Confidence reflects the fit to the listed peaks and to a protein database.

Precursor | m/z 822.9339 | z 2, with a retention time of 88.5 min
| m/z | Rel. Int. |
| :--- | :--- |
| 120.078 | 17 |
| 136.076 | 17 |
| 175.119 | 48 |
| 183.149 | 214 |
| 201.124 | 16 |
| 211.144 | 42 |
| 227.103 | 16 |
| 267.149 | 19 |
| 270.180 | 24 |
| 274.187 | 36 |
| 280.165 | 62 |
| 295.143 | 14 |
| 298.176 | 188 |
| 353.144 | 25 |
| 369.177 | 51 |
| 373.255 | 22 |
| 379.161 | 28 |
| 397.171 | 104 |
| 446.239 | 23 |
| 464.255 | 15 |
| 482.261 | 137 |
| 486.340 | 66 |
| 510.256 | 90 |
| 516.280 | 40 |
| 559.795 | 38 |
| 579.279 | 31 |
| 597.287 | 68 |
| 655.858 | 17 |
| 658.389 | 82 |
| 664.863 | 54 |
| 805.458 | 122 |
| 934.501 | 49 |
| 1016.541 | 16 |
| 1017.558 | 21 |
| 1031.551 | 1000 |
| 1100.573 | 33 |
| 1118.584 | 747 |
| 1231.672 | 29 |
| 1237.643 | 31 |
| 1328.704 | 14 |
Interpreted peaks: 175.119 y1 +R | 274.187 y2 +V | 373.255 y3 +V | 486.340 y4 +L | 658.389 y6 +GD | 805.458 y7 +F | 934.501 y8 +E | 1031.551 y9 +P | 516.280 y9^2 | 1118.584 y10 +S | 559.795 y10^2 | 1231.672 y11 +I | 664.863 y12^2 +P | 1100.573 y10-H2O | 655.858 y12-H2O^2 | 397.171 b4-NH3 | 510.256 b5-NH3 | 597.287 b6-NH3 | 183.149 int(PI-CO) | 201.124 int(IS) | 211.144 int(PI) | 227.103 int(PE) | 280.165 int(PIS-H2O) | 298.176 int(PIS)
First choice: QSTPISPEFGDLVVR
Probability: 99%
PTMs: none | Molecular formula: C73H117N19O24 | Calculated mass: 1643.8519 Da | Matched intensity: 87% | Backbone bonds with an ion: 11 of 14 | Protein: Aspartate-semialdehyde dehydrogenase (SMACR_01246, A0A8S8ZET6)

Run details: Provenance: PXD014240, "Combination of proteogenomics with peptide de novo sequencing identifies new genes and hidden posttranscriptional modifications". Species sampled: Sordaria macrospora. Sample details: strain: R19027 (wild type); genotype: wild type; genome: PRJNA391581; material: mycelium; time: 7 days; medium: BMM liquid medium; method: trypsin digestion, pH 8. Protein cleavage by trypsin.